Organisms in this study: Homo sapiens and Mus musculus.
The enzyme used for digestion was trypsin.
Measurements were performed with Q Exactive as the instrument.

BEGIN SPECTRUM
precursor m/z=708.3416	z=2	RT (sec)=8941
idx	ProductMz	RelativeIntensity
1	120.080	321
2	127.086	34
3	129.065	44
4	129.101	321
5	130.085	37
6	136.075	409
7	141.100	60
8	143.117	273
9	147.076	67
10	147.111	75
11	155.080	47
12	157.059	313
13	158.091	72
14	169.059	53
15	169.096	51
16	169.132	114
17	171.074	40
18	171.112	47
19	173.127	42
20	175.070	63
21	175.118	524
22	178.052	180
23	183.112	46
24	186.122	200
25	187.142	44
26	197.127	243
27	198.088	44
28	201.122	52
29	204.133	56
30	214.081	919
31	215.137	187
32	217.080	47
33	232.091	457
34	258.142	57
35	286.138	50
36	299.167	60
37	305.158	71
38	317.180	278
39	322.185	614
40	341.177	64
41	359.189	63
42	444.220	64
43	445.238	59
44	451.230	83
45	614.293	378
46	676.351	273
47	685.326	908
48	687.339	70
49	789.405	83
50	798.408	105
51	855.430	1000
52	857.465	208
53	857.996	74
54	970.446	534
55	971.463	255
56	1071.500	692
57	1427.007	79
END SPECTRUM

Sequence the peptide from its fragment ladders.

A precursor at m/z 708.3416 with charge 2+ means a neutral mass of 1414.669 Da.

The y ions, taken from the C-terminus, build up from water plus a proton (19.018):
y1 175.118: +156.100 = R
y2 322.185: +147.067 = F
y3 451.230: +129.045 = E
y4 614.293: +163.063 = Y
y5 685.326: +71.033 = A
y6 798.408: +113.082 = L/I
y7 855.430: +57.022 = G
y9 1071.500: +216.070 = maybe D + T, or E + S; order not shown
Taking the last y ion from MH+ leaves 344.18 = an unassigned stretch

Reading the b ions from the N-terminus, with a proton (1.007) as the start:
b2 175.070: +174.063 = maybe S + S
b3 232.091: +57.021 = G

Joining the ladders at b 232.091 and y 1071.500: 113.09 = L/I

From these steps alone: <gap 174.063>GL<gap 216.070>GLAYEFR. Each L may be isoleucine.

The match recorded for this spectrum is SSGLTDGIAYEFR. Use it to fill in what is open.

The gap of 174.063 is SS, calculated 174.064.
The gap of 216.070 is TD, calculated 216.075.
The whole peptide comes to 1414.673 Da, against 1414.669 measured.

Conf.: 99%
Fragment ions:
| m/z | ion |
|---|---|
| 175.118 | y1 |
| 322.185 | y2 |
| 451.230 | y3 |
| 614.293 | y4 |
| 685.326 | y5 |
| 798.408 | y6 |
| 855.430 | y7 |
| 1071.500 | y9 |
| 175.070 | b2 |
| 232.091 | b3 |
| 158.091 | y1-NH3 |
| 305.158 | y2-NH3 |
| 157.059 | b2-H2O |
| 214.081 | b3-H2O |
| 147.076 | a2 |
| 143.117 | int. GL-CO |
| 171.112 | int. GL |
| 187.142 | int. LT-CO |
| 197.127 | int. LT-H2O |
| 215.137 | int. LT |
| 217.080 | int. TD |
| 258.142 | int. SGL |
| 286.138 | int. DGI |
| 359.189 | int. SGLT |
| 120.080 | Imm-F |
| 136.075 | Imm-Y |